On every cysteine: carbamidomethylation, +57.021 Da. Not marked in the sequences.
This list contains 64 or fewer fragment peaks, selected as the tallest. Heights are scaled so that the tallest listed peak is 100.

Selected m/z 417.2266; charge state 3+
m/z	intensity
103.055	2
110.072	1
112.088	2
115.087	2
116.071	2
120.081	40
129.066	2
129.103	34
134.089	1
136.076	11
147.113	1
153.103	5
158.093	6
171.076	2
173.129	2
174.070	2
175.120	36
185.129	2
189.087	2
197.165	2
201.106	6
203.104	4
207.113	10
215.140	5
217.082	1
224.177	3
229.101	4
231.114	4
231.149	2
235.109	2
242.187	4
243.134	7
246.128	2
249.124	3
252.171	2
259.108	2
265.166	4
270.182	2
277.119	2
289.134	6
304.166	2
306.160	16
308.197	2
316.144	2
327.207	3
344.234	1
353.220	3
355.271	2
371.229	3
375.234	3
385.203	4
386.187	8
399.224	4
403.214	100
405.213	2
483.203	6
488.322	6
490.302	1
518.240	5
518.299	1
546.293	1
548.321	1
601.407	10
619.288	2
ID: IKIEFTDPMR (prob. 98%)
Mods: none
Chemical formula: C56H92N14O16S
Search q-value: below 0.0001
Precursor neutral mass: 1248.658 Da
Peak annotations:
y3	403.214
Imm-F	120.081
y1	175.120
y2	306.160
y3-NH3	386.187
internal IE	243.134
y2-NH3	289.134
internal PM-CO	201.106
y1-NH3	158.093
y4	518.240
internal IE-CO	215.140
b2	242.187
internal FT-H2O	231.114
internal PM	229.101
y3-H2O	385.203
internal KIE-H2O	353.220
internal KIE	371.229
internal FT	249.124
b2-H2O	224.177
y5	619.288
b3	355.271
internal EF-H2O	259.108
Imm-R-NH3	112.088
internal EF	277.119
internal TD-CO	189.087
internal TD	217.082
internal KIEF	518.299

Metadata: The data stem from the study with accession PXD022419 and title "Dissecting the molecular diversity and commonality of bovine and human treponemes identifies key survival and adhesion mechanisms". Cleavage enzyme: trypsin. Tandem mass spectra were obtained on Q Exactive.